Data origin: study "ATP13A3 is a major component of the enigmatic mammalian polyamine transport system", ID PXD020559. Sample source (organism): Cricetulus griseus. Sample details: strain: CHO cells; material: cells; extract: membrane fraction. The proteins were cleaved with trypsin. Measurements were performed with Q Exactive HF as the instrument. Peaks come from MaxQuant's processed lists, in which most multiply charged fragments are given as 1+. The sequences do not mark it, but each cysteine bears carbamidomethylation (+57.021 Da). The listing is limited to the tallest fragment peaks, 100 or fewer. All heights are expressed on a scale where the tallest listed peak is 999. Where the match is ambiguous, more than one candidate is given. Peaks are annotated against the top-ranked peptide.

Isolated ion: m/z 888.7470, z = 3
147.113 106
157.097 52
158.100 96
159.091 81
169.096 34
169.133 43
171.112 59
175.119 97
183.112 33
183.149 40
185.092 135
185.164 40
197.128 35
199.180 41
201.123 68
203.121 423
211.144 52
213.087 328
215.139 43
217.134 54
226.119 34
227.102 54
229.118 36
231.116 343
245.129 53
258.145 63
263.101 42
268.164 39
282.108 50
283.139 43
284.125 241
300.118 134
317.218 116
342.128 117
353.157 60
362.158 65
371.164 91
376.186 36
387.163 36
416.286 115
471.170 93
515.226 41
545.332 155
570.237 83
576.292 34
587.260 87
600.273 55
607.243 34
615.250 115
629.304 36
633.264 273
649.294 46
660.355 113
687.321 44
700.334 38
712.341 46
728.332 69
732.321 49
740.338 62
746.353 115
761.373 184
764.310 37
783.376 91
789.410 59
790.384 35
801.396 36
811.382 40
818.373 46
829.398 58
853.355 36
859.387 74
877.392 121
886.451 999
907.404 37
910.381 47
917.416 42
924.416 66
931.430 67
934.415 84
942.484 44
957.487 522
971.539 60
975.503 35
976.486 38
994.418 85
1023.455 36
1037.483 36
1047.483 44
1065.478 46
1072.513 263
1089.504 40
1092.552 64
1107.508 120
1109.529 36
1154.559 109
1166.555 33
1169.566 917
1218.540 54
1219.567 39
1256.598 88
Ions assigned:
- 886.45: y8
- 1169.57: y11
- 957.49: y9
- 203.12: a2
- 231.12: b2
- 213.09: internal PD
- 633.26: internal PSWFD
- 1072.51: y10
- 284.13: internal PDA
- 545.33: y5
- 185.09: internal PS
- 300.12: internal SPD
- 1107.51: b9
- 342.13: internal PED
- 317.22: y3
- 746.35: internal PSWFDL
- 416.29: y4
- 660.36: y6
- 147.11: y1
- 471.17: internal PEDE
- 1256.60: y12
- 994.42: b8
- 570.24: internal PEDEV
- 159.09: immonium W
- 201.12: internal LS
- 362.16: b3
- 258.15: internal GLS
- 171.11: internal GL
- 227.10: internal PE
- 157.10: internal VG
- 282.11: internal SPD-H2O
- 732.32: b6
- 263.10: internal FD
- 376.19: internal FDL
- 229.12: internal DL
- 169.10: internal AP
- 183.11: internal LS-H2O
Possible identities:
1. MVMPSWFDLMGLSPDAPEDEVGIK, 99%
Mods: none
Theoretical neutral mass: 2663.2321 Da
Precursor mass error: -4.9 ppm
Cleavages seen: 15 of 23
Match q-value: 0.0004
Precursor neutral mass: 2663.219 Da
Residues the ladder does not order: M1-V2, P4-W6, F7-D8, M10-L12, P17-E18, G22-I23